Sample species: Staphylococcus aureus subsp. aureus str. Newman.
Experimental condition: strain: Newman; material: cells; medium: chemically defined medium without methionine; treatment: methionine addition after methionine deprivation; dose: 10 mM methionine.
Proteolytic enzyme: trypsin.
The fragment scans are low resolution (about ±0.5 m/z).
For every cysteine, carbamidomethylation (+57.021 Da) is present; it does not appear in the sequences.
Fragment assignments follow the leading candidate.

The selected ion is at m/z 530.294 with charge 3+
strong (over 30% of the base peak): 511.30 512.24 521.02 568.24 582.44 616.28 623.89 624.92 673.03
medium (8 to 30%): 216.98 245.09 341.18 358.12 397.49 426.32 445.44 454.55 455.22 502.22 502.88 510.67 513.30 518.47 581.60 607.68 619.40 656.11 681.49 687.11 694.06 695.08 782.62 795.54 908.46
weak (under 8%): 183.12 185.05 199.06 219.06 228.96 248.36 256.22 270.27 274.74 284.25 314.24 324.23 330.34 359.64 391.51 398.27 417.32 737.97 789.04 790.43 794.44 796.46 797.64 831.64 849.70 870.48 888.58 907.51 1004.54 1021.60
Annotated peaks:
256.22 y2 +TK(+8)
582.44 y5 +NIV
681.49 y6 +V
795.54 y7 +N
1021.60 y9 +PE
511.30 y9^2
616.28 y11^2 +PL
673.03 y12^2 +L
245.09 b2 +DE
358.12 b3 +L
455.22 b4 +P
794.44 b7 +LPE
908.46 b8 +N
907.51 y8-17
1004.54 y9-17
341.18 y6^2 or b3-17
568.24 b5 or y10^2
796.46 y7+i
Putative IDs:
1. DELPLPENVNIVTK(+8) 0.99
Mods: a heavy SILAC label on K14
Molecular formula: C64[13C]6H117N15[15N]2O24
Theoretical neutral mass: 1587.8599 Da
Bond coverage: 8 of 13
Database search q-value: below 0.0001
Taxon: Staphylococcus aureus
Measured neutral mass: 1587.860 Da
Residues the ladder does not order: D1-E2, P6-E7, N10-V12, T13-K14